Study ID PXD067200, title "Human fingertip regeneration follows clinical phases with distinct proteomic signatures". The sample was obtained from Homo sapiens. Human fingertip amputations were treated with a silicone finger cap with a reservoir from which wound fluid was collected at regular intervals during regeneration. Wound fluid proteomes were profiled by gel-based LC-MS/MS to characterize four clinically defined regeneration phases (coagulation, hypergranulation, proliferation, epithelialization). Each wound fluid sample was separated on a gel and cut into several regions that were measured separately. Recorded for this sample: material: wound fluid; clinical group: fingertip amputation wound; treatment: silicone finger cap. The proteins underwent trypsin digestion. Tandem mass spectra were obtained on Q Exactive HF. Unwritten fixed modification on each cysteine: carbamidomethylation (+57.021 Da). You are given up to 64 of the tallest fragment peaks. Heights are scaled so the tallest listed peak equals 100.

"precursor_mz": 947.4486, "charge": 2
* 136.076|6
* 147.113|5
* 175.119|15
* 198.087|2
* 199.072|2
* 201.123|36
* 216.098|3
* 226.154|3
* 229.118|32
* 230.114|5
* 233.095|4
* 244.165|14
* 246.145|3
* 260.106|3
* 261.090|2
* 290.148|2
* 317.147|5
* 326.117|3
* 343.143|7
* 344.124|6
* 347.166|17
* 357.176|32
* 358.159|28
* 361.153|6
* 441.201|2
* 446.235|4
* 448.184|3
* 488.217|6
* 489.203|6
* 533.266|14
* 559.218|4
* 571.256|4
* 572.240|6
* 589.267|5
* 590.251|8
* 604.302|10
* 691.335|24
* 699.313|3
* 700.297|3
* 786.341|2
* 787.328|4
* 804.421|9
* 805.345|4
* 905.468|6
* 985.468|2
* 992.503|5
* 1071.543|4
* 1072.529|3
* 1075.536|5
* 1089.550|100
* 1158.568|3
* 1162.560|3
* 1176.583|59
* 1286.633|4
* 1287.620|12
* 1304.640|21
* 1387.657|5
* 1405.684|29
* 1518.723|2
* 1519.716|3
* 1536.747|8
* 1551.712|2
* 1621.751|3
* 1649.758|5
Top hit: DIQMTQSPSTLSASVGDR selected as M+1
Confidence in the match: likely, 70%
Alternatives: DIQ(deam)MTQSPSTLSASVGDR - long shot, 20%
The extra dalton could be deamidation or an isotope peak.
Assignments for the leading candidate: 175.119 y1, 198.087 QS-H2O internal, 201.123 a2, 216.098 QS internal, 229.118 b2, 230.114 TQ internal, 233.095 MT internal, 260.106 QM internal, 290.148 y2, 317.147 TQS internal, 343.143 QMT-H2O internal, 347.166 y3, 357.176 b3, 361.153 QMT internal, 446.235 y4, 448.184 MTQS internal, 488.217 b4, 533.266 y5, 571.256 b5-H2O, 572.240 b5-NH3, 589.267 b5, 604.302 y6, 691.335 y7, 699.313 b6-H2O, 700.297 b6-NH3, 786.341 b7-H2O, 787.328 b7-NH3, 804.421 y8, 905.468 y9, 992.503 y10, 1071.543 y11-H2O, 1072.529 y11-NH3, 1089.550 y11, 1158.568 y12-H2O, 1176.583 y12, 1286.633 y13-H2O, 1287.620 y13-NH3, 1304.640 y13, 1405.684 y14, 1518.723 y15-H2O, 1519.716 y15-NH3